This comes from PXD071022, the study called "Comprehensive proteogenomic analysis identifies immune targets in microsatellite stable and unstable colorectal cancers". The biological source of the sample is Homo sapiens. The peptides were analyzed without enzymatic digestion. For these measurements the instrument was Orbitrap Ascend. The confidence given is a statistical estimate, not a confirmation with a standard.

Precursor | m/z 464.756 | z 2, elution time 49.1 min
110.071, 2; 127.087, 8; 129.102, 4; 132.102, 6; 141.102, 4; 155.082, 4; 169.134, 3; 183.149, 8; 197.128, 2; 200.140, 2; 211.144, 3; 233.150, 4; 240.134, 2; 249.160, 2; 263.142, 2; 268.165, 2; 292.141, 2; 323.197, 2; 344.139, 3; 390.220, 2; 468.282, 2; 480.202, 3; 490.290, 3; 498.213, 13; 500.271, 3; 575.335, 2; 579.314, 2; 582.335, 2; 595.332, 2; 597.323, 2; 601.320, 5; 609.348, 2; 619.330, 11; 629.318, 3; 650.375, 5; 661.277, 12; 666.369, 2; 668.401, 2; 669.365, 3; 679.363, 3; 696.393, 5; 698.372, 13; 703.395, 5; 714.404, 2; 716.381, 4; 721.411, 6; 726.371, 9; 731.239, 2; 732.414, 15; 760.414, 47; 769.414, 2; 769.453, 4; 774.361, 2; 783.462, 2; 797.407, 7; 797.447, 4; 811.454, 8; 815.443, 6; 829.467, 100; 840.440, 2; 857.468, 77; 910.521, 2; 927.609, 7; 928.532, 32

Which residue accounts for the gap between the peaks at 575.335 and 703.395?
The residue matching the gap of 128.060 is glutamine (Q), residue mass 128.059.

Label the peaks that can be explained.
132.102 = y1 | 141.102 = a2 | 263.142 = y2 | 575.335 = y5 | 595.332 = PGQRVG internal | 609.348 = b6 | 666.369 = b7 | 703.395 = y6 | 760.414 = y7 | 769.414 = a8 | 797.407 = b8 | 840.440 = y8-NH3 | 857.468 = y8

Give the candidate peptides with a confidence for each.
APGQRVGML
ID confidence: 0.99

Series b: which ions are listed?
b6, b7 and b8.

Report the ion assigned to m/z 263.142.
You are looking at y2 at m/z 263.142, which corresponds to the last 2 residues (ML), charge 1+.